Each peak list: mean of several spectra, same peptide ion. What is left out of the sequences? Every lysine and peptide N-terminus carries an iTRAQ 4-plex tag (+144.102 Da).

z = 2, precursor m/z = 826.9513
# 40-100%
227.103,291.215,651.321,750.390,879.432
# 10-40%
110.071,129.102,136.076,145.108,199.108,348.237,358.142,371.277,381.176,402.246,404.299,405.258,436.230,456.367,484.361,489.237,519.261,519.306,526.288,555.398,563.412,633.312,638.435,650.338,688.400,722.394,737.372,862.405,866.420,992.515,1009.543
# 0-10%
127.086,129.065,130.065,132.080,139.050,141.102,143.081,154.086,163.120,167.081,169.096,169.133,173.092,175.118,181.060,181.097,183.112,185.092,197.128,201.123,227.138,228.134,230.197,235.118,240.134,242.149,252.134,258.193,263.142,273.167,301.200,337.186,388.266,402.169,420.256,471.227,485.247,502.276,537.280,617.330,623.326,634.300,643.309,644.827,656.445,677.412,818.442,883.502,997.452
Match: LLLATMESMNGGK (prob. 99%)
Modified residues: only the fixed ones; Elemental formula: C65[13C]6H125N17[15N]2O21S2; Monoisotopic mass: 1651.8881 Da; Matched intensity: 29%; Bond coverage: 12 of 12; Residues the ladder does not order: none
Peak identities: y(1) at 291.215 | y(2) at 348.237 | y(3) at 405.258 | y(4) at 519.306 | y(5) at 650.338 | y(6) at 737.372 | y(7) at 866.420 | y(8) at 997.452 | b(1) at 258.193 | b(2) at 371.277 | b(3) at 484.361 | b(4) at 555.398 | b(5) at 656.445 | y(4)-NH3 at 502.276 | y(5)-NH3 at 633.312 | b(5)-H2O at 638.435 | a(1) at 230.197 | a(3) at 456.367 | p-NH3++ at 818.442 | whole tag at 145.108

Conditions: The material is from Plasmodium falciparum. MS2 fragmentation method: HCD.